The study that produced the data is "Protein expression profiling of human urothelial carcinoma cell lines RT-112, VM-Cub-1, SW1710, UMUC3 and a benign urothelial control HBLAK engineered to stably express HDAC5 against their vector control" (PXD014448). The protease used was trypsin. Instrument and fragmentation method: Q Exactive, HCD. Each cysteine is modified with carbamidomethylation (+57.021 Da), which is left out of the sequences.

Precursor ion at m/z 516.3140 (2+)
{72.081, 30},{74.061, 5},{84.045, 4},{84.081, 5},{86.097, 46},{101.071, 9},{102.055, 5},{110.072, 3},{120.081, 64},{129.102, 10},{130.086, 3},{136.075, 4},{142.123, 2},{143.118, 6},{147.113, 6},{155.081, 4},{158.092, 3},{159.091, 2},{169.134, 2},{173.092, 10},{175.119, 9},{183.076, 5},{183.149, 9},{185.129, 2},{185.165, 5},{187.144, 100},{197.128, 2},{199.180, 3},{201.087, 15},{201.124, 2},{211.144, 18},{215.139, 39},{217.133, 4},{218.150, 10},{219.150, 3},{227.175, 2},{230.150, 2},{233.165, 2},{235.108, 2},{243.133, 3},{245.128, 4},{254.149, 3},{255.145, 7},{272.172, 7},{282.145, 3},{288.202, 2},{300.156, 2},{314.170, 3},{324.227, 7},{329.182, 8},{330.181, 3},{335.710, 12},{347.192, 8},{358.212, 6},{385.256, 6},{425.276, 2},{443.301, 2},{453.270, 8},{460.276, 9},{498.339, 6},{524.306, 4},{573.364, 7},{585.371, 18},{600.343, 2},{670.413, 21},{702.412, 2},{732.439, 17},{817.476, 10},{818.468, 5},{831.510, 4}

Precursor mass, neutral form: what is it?
Using (m/z − 1.00728) × 2, the mass is 1030.613 Da.

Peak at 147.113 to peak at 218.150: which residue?
Here the gap is 71.037, a match for alanine (A) with its residue mass of 71.037.

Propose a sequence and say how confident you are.
TLFPLIEAK
Est. probability: 0.90

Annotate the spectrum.
147.113 y1
218.150 y2
347.192 y3
460.276 y4
573.364 y5
670.413 y6
335.710 y6++
817.476 y7
215.139 b2
129.102 y1-H2O
130.086 y1-NH3
201.124 y2-NH3
329.182 y3-H2O
197.128 b2-H2O
74.061 a1
187.144 a2
173.092 EA-CO internal
183.076 EA-H2O internal
183.149 PL-CO internal
199.180 LI-CO internal
201.087 EA internal
211.144 PL internal
217.133 FP-CO internal
227.175 LI internal
243.133 IE internal
245.128 FP internal
314.170 IEA internal
324.227 PLI internal
358.212 LFP internal
453.270 PLIE internal
524.306 PLIEA internal
84.045 imm(E-H2O)
84.081 imm(K-NH3)
86.097 imm(L/I)
102.055 imm(E)
120.081 imm(F)

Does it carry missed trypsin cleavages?
Missed cleavages: none.

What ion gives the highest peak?
The peak at m/z 187.144 belongs to a2, i.e. the first 2 residues (TL), charge 1+, minus CO.

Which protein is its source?
X-ray repair cross-complementing protein 5 (XRCC5, P13010), residues 535 to 543.